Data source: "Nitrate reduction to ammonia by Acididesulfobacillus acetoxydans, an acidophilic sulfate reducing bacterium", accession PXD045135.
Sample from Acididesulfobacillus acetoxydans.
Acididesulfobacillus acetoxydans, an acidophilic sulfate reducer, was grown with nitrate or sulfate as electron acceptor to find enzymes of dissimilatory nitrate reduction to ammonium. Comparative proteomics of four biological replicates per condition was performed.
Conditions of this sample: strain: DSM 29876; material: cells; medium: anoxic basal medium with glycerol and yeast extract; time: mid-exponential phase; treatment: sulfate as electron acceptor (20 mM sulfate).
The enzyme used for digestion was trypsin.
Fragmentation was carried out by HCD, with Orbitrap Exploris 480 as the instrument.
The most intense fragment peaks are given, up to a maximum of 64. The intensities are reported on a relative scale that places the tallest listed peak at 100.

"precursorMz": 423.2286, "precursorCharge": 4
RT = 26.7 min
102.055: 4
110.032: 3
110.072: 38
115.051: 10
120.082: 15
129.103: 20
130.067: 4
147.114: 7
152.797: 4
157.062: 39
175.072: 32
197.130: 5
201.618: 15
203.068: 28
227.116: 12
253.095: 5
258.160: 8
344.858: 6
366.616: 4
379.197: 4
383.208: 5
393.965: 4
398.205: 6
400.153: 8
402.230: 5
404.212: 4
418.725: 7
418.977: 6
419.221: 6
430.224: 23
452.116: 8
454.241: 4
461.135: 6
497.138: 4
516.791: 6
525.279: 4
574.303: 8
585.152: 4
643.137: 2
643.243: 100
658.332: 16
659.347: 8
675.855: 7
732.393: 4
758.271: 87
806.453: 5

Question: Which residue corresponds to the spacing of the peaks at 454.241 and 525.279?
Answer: For a gap of 71.038, the match is alanine (A), with residue mass 71.037.

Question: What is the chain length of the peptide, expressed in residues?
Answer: Its length is 14 residues.

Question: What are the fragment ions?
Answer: E immonium = 102.055; H immonium = 110.072; y2 = 227.116; y9³⁺ = 344.858; y10³⁺ = 383.208; b6²⁺ = 398.205; a3 = 402.230; precursor-H2O⁴⁺ = 418.725; precursor-NH3⁴⁺ = 418.977; b3 = 430.224; y4 = 454.241; y9²⁺ = 516.791; y5 = 525.279; y10²⁺ = 574.303; b5 = 658.332; b11²⁺ = 675.855; b12²⁺ = 732.393

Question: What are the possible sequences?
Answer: RSWLDHLKEANIHA - high, 99%